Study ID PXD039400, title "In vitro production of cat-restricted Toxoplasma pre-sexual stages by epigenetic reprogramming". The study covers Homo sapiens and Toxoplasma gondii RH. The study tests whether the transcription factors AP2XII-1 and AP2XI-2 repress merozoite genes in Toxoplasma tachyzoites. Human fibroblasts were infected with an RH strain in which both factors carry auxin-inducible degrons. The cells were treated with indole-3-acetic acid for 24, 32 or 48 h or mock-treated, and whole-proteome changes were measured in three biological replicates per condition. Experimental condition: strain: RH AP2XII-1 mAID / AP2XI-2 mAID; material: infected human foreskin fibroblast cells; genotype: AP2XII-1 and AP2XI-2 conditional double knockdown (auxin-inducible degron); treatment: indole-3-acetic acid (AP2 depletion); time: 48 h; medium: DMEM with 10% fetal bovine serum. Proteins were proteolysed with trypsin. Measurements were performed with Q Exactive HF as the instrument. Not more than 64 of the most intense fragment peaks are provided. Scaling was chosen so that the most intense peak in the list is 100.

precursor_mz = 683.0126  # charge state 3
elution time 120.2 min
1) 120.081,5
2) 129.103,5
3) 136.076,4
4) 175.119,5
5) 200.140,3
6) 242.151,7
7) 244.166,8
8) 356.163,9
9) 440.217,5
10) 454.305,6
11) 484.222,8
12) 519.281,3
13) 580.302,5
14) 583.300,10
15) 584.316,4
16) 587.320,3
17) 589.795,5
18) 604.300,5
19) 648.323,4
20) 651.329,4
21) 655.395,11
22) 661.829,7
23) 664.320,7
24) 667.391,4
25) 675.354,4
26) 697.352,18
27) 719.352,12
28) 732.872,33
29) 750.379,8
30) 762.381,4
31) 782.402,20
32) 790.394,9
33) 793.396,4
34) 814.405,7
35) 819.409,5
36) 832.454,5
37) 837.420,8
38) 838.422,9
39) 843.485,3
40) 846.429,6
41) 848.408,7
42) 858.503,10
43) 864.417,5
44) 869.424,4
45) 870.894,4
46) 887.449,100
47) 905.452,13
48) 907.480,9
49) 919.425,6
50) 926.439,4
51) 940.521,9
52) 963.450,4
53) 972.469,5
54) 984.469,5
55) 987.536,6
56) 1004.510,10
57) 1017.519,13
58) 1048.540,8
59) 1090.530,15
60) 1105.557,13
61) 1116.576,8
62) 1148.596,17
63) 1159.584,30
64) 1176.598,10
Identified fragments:
519.281,y5
648.323,y6 +E
719.352,y7 +A
790.394,y8 +A
887.449,y9 +P
1159.584,y12 +GSK
580.302,y12++
661.829,y13++ +Y
697.352,y14++ +A
732.872,y15++ +A
782.402,y16++ +V
846.429,y17++ +Q
356.163,b3 +C(pyrocam)VI
484.222,b4 +Q
583.300,b5 +V
129.103,y1-H2O
869.424,y9-H2O
837.420,y17-H2O++
242.151,internal-IQ
440.217,internal-PAAEA
136.076,immonium Y
Plausible peptides:
1. C(pyrocam)VIQVAAYGSKPAAEAATEK [70%]
Neutral mass: 2046.016 Da